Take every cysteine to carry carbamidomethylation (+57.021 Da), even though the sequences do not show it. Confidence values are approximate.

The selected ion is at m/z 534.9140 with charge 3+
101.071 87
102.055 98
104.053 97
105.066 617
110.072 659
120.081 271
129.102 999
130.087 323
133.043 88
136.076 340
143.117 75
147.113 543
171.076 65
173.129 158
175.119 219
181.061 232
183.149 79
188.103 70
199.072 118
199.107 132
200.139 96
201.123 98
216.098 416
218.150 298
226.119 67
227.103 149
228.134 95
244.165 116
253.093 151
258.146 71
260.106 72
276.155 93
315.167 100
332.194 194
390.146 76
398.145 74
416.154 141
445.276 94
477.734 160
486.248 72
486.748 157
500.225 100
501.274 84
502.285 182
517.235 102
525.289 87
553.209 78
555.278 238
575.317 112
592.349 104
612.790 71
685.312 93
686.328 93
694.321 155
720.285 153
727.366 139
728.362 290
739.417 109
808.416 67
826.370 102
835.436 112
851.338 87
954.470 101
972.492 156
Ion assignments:
129.102 y1-H2O
110.072 imm(H)
147.113 y1
216.098 b2
136.076 imm(Y)
130.087 y1-NH3
218.150 y2
120.081 imm(F)
555.278 y9^2
332.194 y3
486.748 y8^2
972.492 y8
694.321 y11^2
253.093 internal DH
416.154 internal YDH
199.072 b2-NH3
575.317 y5-NH3
835.436 y7
592.349 y5
954.470 y8-H2O
315.167 y3-NH3
201.123 y2-NH3
200.139 y2-H2O
228.134 internal LN
445.276 y4
685.312 y11-H2O^2
101.071 imm(Q)
612.790 y10^2
188.103 a2
First choice: SQYDHHDQFLNAK
Chance of being right: 0.99
Could also be: none close
Mods: none; Calculated monoisotopic mass: 1601.7223 Da; Precursor error: -1.3 ppm; Matched intensity: 59%; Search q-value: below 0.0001; Protein: Uncharacterized protein (DPMN_004026, A0A9D4MMU7); Protein positions: 81-93; Measured neutral mass: 1601.720 Da; Order not shown by the fragments: S1-Q2, D7-Q8

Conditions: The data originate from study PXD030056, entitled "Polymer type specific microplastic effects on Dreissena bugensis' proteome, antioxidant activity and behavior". Sampled organism(s): Dreissena rostriformis bugensis. Conditions of this sample: material: digestive gland. Proteolytic enzyme: trypsin. Measured on Q Exactive HF-X.